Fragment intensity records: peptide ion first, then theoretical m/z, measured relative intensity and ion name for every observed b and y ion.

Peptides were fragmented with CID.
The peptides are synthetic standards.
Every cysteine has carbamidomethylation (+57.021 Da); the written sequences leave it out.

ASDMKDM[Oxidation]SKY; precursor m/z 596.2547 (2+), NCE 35
182.081 21 (y1+)
267.123 8 (b5++)
274.103 23 (b3+)
310.176 25 (y2+)
398.154 12 (b7++)
459.707 61 (y7++)
505.718 100 (b9++)
560.736 42 (y9++)
787.365 11 (y6+)
795.301 42 (b7+)
882.333 66 (b8+)
918.406 4 (y7+)
1010.428 10 (b9+)

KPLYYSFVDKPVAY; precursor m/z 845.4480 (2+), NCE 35
253.118 2 (y2+)
339.239 4 (b3+)
352.187 1 (y3+)
396.219 10 (y7++)
449.239 33 (y4+)
450.237 4 (b7++)
502.302 20 (b4+)
513.269 1 (y9++)
557.284 1 (b9++)
577.334 26 (y5+)
621.332 3 (b10++)
665.366 30 (b5+)
669.858 7 (b11++)
676.332 1 (y11++)
692.361 13 (y6+)
719.392 50 (b12++)
732.874 1 (y12++)
752.398 12 (b6+)
754.911 100 (b13++)
781.401 13 (y13++)
791.430 11 (y7+)
899.466 25 (b7+)
938.498 9 (y8+)
998.535 54 (b8+)
1025.530 22 (y9+)
1113.562 63 (b9+)
1188.594 21 (y10+)
1241.656 67 (b10+)
1338.709 1 (b11+)
1351.657 20 (y11+)
1437.778 1 (b12+)
1464.741 11 (y12+)
1508.815 1 (b13+)
1561.794 10 (y13+)

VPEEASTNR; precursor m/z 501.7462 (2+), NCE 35
175.119 1 (y1+)
197.128 2 (b2+)
274.643 1 (y5++)
289.162 1 (y2+)
326.171 2 (b3+)
339.164 1 (y6++)
390.210 3 (y3+)
403.686 1 (y7++)
452.212 100 (y8++)
455.214 3 (b4+)
477.242 7 (y4+)
526.251 2 (b5+)
548.279 9 (y5+)
613.283 1 (b6+)
677.321 9 (y6+)
714.330 1 (b7+)
806.364 13 (y7+)
828.373 1 (b8+)
903.417 3 (y8+)

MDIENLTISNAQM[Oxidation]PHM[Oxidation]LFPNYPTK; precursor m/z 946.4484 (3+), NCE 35
311.663 1 (y5++)
345.213 13 (y3+)
360.159 8 (b3+)
360.190 8 (y6++)
489.201 11 (b4+)
490.266 5 (y8++)
508.277 8 (y4+)
603.244 15 (b5+)
622.320 4 (y5+)
632.313 28 (y10++)
680.840 100 (y11++)
716.328 52 (b6+)
719.372 52 (y6+)
754.357 62 (y12++)
817.376 26 (b7+)
818.387 52 (y13++)
853.905 33 (y14++)
866.441 12 (y7+)
930.460 46 (b8+)
979.525 26 (y8+)
986.452 5 (b17++)
1017.492 12 (b9+)
1059.986 13 (b18++)
1108.513 6 (b19++)
1126.560 14 (y9+)
1131.535 10 (b10+)
1165.534 2 (b20++)
1202.572 12 (b11+)
1247.066 12 (b21++)
1263.619 2 (y10+)
1296.135 9 (y22++)
1330.631 15 (b12+)
1360.672 17 (y11+)
1477.666 12 (b13+)
1507.707 2 (y12+)
1635.766 2 (y13+)